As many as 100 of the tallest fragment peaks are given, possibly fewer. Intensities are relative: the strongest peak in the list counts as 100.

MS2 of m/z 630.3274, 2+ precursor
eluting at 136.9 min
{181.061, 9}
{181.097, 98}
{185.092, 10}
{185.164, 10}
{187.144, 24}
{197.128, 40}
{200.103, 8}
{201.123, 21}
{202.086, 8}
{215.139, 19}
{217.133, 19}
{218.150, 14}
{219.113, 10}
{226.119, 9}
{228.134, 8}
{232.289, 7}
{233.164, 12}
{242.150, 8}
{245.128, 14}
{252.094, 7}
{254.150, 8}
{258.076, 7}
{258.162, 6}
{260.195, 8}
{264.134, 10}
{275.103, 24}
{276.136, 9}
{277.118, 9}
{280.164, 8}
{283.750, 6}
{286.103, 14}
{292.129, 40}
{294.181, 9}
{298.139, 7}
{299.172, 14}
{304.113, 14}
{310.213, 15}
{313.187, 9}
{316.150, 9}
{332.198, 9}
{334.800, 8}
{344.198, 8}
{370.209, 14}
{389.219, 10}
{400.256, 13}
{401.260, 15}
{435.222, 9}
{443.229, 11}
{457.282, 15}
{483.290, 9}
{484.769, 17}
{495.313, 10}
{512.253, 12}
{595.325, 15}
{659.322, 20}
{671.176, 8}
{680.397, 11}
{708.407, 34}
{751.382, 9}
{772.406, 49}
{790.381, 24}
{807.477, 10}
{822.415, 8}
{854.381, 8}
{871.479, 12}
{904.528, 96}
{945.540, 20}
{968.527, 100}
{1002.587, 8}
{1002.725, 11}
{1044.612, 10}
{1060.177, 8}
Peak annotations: y2 +AK = 218.150 | y4 +M(ox)F = 512.253 | y5 +F = 659.322 | y6 +L = 772.406 | y7 +V = 871.479 | y8 +P = 968.527 | y8^2 = 484.769 | b2 +YQ = 292.129 | y2-17 = 201.123 | y5-64 = 595.325 | y6-64 = 708.407 | y7-64 = 807.477 | y8-64 = 904.528 | b2-17 = 275.103 | a2 = 264.134 | int. PVL = 310.213 | int. PVLF = 457.282 | int. PVLFM(ox)F = 751.382
Peptide: YQPVLFM(ox)FAK
Chance of being right: 99%
Modified residues: oxidation on M7 | Calculated mass: 1258.6420 Da | Precursor error: -1.4 ppm | Matched intensity: 43% | Bond coverage: 6 of 9 | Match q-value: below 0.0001 | From protein: Oxidoreductase, short chain dehydrogenase/reductase family (CT1143, Q8KDB1) | Position in protein: 247-256

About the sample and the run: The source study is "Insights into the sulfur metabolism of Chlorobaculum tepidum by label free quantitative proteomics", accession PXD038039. Sample origin: Chlorobaculum tepidum TLS. The sample: material: whole cell lysate; time: 40 hours post incubation. Digestion enzyme: trypsin. The peptide ions were fragmented by HCD.